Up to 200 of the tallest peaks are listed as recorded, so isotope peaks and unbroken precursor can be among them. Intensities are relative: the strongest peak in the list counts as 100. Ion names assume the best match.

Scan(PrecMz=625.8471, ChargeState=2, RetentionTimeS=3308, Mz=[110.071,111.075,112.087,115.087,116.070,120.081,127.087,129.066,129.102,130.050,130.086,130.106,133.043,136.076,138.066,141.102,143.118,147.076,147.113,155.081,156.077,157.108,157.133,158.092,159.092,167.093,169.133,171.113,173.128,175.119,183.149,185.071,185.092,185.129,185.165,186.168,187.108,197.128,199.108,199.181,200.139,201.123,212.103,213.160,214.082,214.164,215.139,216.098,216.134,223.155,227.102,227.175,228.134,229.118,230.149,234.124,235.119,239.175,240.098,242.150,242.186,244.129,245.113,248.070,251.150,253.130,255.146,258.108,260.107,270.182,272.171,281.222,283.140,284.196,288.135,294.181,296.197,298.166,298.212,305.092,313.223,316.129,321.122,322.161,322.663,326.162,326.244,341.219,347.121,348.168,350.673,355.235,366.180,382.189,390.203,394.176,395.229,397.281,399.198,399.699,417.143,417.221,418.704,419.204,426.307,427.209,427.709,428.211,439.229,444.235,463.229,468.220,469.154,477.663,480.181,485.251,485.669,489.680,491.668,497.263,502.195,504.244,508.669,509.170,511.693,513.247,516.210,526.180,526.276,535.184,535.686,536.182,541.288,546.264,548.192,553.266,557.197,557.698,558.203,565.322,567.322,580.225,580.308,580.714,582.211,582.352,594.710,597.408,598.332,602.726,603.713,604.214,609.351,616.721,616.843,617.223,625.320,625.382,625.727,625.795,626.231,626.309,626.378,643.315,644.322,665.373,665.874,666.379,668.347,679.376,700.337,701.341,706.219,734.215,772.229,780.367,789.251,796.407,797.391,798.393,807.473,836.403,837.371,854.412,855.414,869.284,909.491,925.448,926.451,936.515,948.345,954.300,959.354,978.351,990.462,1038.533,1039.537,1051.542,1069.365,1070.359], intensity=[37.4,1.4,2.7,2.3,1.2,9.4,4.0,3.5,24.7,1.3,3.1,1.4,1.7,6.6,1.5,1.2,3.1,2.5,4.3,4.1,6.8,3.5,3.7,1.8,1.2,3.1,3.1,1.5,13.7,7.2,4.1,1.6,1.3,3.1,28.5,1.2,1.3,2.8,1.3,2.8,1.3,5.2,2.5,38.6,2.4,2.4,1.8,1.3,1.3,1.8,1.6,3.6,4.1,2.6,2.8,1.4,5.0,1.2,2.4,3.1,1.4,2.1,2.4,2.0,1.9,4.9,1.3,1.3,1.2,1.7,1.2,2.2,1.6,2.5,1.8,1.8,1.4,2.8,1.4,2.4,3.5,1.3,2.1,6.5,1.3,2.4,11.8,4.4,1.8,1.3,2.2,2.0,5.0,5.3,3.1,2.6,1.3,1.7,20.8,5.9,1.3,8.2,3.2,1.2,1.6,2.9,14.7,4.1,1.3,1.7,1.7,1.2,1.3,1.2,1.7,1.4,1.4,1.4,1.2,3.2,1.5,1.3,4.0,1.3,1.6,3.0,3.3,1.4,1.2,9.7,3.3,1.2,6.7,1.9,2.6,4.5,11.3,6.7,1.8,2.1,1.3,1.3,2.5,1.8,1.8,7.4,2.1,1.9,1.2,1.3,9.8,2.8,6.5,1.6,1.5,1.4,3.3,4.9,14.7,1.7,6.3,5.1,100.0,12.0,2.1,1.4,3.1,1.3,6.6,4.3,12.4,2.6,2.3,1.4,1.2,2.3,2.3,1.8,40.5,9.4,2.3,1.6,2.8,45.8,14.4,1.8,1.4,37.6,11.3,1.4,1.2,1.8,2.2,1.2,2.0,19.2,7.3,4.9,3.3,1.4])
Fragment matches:
* 112.087 = imm R-NH3
* 127.087 = internal GP-CO
* 129.066 = internal AG
* 155.081 = internal GP
* 157.108 = y1-H2O
* 157.133 = internal LA-CO
* 158.092 = y1-NH3
* 175.119 = y1
* 185.129 = internal LA
* 185.165 = a2
* 186.168 = a2 13C
* 199.108 = internal PE-CO
* 199.181 = internal LL-CO
* 212.103 = internal GPG
* 213.160 = b2
* 214.164 = b2 13C
* 227.102 = internal PE
* 227.175 = internal LL
* 242.150 = internal LAG
* 283.140 = internal AGPG
* 298.212 = internal LLA
* 322.161 = y7++
* 322.663 = y7++ 13C
* 326.244 = b3
* 350.673 = y8++
* 355.235 = internal LLAG
* 397.281 = b4
* 399.198 = y9++
* 399.699 = y9++ 13C
* 417.221 = y5
* 418.704 = y10-H2O++
* 419.204 = y10-H2O++ 13C
* 427.709 = y10++
* 428.211 = y10++ 13C
* 463.229 = y11++
* 546.264 = y6
* 616.843 = precursor-H2O++
* 643.315 = y7
* 644.322 = y7 13C
* 700.337 = y8
* 701.341 = y8 13C
* 780.367 = y9-NH3
* 797.391 = y9
* 798.393 = y9 13C
* 836.403 = y10-H2O
* 854.412 = y10
* 855.414 = y10 13C
* 925.448 = y11
* 926.451 = y11 13C
* 1038.533 = y12
* 1039.537 = y12 13C
Top hit: VLLAGPGPEGGGAR
Match probability: 99%
Molecular formula: C54H91N17O17; Calculated mass: 1249.6779 Da; Precursor error: +1.4 ppm; Cleavages seen: 9 of 13; Precursor neutral mass: 1249.680 Da; Residues whose order the peaks leave open: V1-L2, G10-A13

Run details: Taxon: Bos taurus. Recorded for this sample: material: rod outer segment membranes. Proteolytic enzyme: trypsin. The fragmentation method was HCD, and the measurements were made on Orbitrap Exploris 480.